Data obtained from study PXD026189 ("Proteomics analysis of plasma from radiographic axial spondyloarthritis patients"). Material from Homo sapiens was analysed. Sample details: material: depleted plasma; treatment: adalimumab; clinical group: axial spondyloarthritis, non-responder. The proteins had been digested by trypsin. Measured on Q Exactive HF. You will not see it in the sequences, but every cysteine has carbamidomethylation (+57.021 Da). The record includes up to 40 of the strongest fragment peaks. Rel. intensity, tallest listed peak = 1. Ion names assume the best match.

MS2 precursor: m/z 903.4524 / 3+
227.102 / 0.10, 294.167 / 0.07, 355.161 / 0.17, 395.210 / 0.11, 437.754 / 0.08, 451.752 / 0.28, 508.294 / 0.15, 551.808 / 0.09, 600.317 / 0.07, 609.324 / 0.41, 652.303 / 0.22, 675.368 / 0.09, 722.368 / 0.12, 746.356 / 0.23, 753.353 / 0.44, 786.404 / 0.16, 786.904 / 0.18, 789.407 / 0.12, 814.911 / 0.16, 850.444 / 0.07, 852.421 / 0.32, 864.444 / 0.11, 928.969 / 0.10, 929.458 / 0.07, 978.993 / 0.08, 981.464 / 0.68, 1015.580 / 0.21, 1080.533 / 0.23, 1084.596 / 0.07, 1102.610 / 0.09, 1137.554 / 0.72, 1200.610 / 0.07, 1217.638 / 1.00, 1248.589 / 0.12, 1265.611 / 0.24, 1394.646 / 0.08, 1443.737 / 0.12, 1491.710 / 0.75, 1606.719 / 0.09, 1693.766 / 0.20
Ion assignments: 652.303 is y5; 753.353 is y6; 852.421 is y7; 981.464 is y8; 1080.533 is y9; 1137.554 is y10; 1265.611 is y11; 1394.646 is y12; 1491.710 is y13; 746.356 is y13 2+; 1693.766 is y15; 294.167 is b2; 675.368 is b6; 789.407 is b7; 395.210 is b7 2+; 451.752 is b8 2+; 1015.580 is b9; 508.294 is b9 2+; 1102.610 is b10; 551.808 is b10 2+; 1217.638 is b11; 609.324 is b11 2+; 1443.737 is b13; 722.368 is b13 2+; 786.404 is b14 2+; 814.911 is b15 2+; 864.444 is b16 2+; 928.969 is b17 2+; 1248.589 is y11-NH3; 1084.596 is b10-H2O; 1200.610 is b11-NH3; 600.317 is b11-H2O 2+; 227.102 is int PE; 355.161 is int PEQ; 786.904 is b14 2+ 13C
Peptide call: HRQGPVNLLSDPEQGVEVTGQYER - almost certain
PTMs: none; Theoretical neutral mass: 2707.3314 Da; Share of listed intensity explained: 96%; Backbone bonds with an ion: 15 of 23; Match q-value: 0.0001; Species: Homo sapiens; Observed mass: 2707.335 Da; Order not fixed by the main ion series: H1-R2, Q3-V6, G20-R24